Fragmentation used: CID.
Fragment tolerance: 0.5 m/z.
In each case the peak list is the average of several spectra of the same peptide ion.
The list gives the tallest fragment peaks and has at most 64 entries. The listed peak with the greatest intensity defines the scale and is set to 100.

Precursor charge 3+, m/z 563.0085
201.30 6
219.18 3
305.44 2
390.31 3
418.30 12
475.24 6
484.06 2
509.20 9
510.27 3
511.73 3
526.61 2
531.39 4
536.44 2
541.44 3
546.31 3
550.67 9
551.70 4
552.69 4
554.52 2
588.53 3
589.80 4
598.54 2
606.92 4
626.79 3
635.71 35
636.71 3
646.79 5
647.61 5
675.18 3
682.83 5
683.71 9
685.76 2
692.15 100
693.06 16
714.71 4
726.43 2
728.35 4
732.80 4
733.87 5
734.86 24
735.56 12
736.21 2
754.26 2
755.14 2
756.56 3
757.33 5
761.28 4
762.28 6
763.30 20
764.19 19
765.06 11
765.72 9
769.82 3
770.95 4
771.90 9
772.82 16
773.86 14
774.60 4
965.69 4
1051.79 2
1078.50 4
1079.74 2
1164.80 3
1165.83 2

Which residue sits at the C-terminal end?
Arginine, symbol R.

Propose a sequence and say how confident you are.
[iTRAQ8plex]-LGLSAK[iTRAQ8plex]NYGR, 99%

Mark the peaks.
390.31 -> a1, 418.30 -> b1, 475.24 -> b2, 509.20 -> y4, 510.27 -> y4 M+1, 550.67 -> y7²⁺, 588.53 -> b3, 606.92 -> y8²⁺, 635.71 -> y9²⁺

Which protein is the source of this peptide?
Ribulose bisphosphate carboxylase large chain (rbcL, O03042), residues 178 to 187.

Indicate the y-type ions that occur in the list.
y4, y7, y8 and y9.

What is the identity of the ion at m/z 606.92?
m/z 606.92 is due to y8²⁺, that is, the last 8 residues (LSAKNYGR), charge 2+.

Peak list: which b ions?
b1, b2 and b3.